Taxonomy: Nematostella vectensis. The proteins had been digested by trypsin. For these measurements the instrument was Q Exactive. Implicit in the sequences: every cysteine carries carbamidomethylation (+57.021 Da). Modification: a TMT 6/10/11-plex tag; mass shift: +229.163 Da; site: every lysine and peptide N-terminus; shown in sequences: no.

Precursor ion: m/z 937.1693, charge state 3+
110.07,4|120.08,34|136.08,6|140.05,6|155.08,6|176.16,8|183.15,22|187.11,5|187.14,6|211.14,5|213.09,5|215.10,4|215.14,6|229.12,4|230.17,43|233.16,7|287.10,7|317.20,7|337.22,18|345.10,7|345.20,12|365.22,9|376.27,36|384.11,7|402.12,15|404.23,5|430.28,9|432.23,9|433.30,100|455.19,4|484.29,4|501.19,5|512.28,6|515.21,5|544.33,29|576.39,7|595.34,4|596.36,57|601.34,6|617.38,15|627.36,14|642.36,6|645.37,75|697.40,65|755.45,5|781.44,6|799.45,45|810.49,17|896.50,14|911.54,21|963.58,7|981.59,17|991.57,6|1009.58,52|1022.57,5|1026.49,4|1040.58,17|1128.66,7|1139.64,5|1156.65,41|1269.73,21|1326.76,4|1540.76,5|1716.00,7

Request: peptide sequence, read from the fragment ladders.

The uncharged mass of the precursor at m/z 937.1693 (3+) is 2808.486 Da.

In the y series, reading runs from the C-terminus and begins at water plus a proton (19.018):
y1 376.27: +357.25 = K(+229.16)
y2 433.30: +57.03 = G
y3 596.36: +163.06 = Y
y4 697.40: +101.04 = T
y5 810.49: +113.09 = L/I
y6 911.54: +101.05 = T
y7 1040.58: +129.04 = E
y8 1139.64: +99.06 = V
y? 1540.76: +401.12 = a stretch that the mass alone does not identify
Beyond the last y ion, up to the whole peptide (MH+): 1268.73 = a stretch that the mass alone does not identify

b ladder, starting at 1.007 for a proton, read from the N-terminus:
b1 317.20: +316.19 = S with the terminal +229.16
b2 430.28: +113.08 = L/I
b3 544.33: +114.05 = N
b4 645.37: +101.04 = T
b6 799.45: +154.08 = tentatively G + P, order unknown
b7 896.50: +97.05 = P
b8 1009.58: +113.08 = L/I
b9 1156.65: +147.07 = F
b10 1269.73: +113.08 = L/I
b11 1326.76: +57.03 = G

Across the two ladders, b 1326.76 to the complement of y 1139.64: 344.10 = a stretch that the mass alone does not identify

What the steps support is SLNT[gap 154.08]PLFLG[gap 344.10]VETLTYGK; they leave the rest open. L = Leu or Ile.

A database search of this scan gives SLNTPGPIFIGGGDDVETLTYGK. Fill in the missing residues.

154.08 = PG (calculated 154.074)
344.10 = GGDD (calculated 344.097)
Its calculated mass is 2808.495 Da, and the precursor gives 2808.486.

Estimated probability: 0.99
Peak assignments:
  433.30 y2
  645.37 b4
  697.40 y4
  596.36 y3
  1009.58 b8
  799.45 b6
  230.17 tag ion
  1156.65 b9
  376.27 y1
  120.08 imm(F)
  544.33 b3
  183.15 PI-CO internal
  911.54 y6
  1269.73 b10
  1040.58 y7
  810.49 y5
  981.59 a8
  617.38 a4
  896.50 b7
  627.36 b4-H2O
  430.28 b2
  365.22 PGPI internal
  345.10 GGDD internal
  1128.66 a9
  287.10 GGGD internal
  317.20 b1
  512.28 y7-NH3++
  136.08 imm(Y)
  991.57 b8-H2O
  187.14 TL-CO internal
  781.44 b6-H2O
  215.14 TL internal
  155.08 PG internal
  1540.76 y13
  211.14 PI internal
  187.11 DV-CO internal
  1022.57 y7-H2O
  1139.64 y8
  215.10 DV internal
  229.12 VE internal
  1326.76 b11